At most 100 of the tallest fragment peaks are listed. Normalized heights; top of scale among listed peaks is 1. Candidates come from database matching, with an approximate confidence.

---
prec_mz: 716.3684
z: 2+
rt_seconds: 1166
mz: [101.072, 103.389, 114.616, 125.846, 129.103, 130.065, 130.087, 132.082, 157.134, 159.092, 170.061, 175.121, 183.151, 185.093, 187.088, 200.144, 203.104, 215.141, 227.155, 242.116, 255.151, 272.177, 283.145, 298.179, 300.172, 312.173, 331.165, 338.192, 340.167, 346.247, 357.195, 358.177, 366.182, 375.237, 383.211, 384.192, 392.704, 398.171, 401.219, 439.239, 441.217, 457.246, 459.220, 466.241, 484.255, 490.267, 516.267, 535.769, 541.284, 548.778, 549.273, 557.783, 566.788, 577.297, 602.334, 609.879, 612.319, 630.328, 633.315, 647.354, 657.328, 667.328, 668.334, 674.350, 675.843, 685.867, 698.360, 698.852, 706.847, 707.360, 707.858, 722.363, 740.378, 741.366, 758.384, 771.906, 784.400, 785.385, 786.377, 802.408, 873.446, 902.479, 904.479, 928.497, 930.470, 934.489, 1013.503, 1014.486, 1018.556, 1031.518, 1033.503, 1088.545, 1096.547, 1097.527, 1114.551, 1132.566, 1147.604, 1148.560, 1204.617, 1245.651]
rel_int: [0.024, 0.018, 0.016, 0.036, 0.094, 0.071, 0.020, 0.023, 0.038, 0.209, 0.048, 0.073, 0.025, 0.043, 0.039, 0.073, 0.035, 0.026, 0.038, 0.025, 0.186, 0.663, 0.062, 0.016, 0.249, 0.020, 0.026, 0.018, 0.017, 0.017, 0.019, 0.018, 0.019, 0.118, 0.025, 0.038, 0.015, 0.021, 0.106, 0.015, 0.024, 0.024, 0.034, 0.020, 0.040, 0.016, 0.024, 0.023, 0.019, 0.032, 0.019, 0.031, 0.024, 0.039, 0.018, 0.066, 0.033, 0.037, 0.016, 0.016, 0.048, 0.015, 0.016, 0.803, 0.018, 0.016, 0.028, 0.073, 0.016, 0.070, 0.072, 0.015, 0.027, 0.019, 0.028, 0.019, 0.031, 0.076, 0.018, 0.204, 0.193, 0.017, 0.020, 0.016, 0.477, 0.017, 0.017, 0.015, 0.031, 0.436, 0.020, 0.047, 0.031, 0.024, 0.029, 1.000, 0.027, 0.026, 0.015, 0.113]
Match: WLTTGAQPSDTVR
P(correct): 99%
Modified residues: none | Formula: C62H98N18O21 | Share of listed intensity explained: 76% | Protein: Small ribosomal subunit protein bS16 (rpsP, A0A8S0Y430) | Location: 59-71 | Protein's organism: Acididesulfobacillus acetoxydans | Measured neutral mass: 1430.722 Da | Residues the ladder does not order: T11-V12
Fragment ions: 1132.566: y11, 674.350: y6, 272.177: a2, 930.470: y9, 1031.518: y10, 300.172: b2, 159.092: Imm-W, 802.408: y7, 873.446: y8, 375.237: y3, 1245.651: y12, 401.219: b3, 785.385: y7-NH3, 175.121: y1, 707.858: prec-NH3 2+, 707.360: prec-H2O 2+, 657.328: y6-NH3, 185.093: int(PS), 484.255: b4-H2O, 577.297: y5, 384.192: int(AQPS), 630.328: b6, 203.104: int(TT), 612.319: b6-H2O, 557.783: y11-H2O 2+, 784.400: y7-H2O, 1114.551: y11-H2O, 758.384: b7, 740.378: b7-H2O, 215.141: int(LT), 331.165: int(TTGA), 383.211: b3-H2O, 101.072: Imm-Q, 566.788: y11 2+, 516.267: y10 2+, 741.366: b7-NH3, 541.284: b5-H2O, 358.177: int(TGAQ), 602.334: a6, 1013.503: y10-H2O, 490.267: y4, 392.704: y7-H2O 2+, 1014.486: y10-NH3

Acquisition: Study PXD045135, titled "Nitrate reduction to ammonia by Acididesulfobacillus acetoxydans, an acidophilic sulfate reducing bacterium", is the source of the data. Organism of origin: Acididesulfobacillus acetoxydans. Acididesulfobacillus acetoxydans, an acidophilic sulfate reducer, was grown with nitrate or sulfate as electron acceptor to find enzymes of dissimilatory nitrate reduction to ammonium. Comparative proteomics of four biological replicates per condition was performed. Experimental condition: strain: DSM 29876; material: cells; medium: anoxic basal medium with glycerol and yeast extract; time: mid-exponential phase; treatment: sulfate as electron acceptor (20 mM sulfate). Protein cleavage by trypsin. How were the spectra acquired? On Orbitrap Exploris 480, using HCD.